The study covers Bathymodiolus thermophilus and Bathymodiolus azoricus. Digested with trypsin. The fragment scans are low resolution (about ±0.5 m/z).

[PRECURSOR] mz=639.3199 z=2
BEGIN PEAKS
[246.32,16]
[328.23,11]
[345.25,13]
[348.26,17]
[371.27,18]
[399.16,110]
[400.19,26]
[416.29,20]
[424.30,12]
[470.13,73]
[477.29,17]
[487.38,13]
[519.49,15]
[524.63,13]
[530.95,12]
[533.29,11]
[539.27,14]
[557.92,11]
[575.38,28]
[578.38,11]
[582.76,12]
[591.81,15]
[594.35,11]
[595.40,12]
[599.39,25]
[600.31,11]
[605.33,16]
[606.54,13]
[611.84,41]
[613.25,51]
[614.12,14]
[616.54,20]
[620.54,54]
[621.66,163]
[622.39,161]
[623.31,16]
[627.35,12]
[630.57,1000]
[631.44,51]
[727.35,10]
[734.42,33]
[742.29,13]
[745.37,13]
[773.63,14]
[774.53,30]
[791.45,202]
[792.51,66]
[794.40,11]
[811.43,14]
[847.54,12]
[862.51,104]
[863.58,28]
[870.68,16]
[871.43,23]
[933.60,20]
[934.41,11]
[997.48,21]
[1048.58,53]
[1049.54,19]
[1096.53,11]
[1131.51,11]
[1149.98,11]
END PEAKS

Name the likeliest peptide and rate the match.
1. QTDAAGNTSSVVK (99%)

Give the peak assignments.
mz,ion
620.54,y6+
734.42,y7+
791.45,y8+
862.51,y9+
1048.58,y11+
575.38,y12++
416.29,b4+
774.53,y8-NH3+
399.16,b4-NH3+
470.13,b5-NH3+
630.57,prec-H2O++
400.19,b4-NH3+ 13C
792.51,y8+ 13C
863.58,y9+ 13C
1049.54,y11+ 13C

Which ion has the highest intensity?
The signal at m/z 630.57 corresponds to prec-H2O++, namely the whole peptide after loss of water.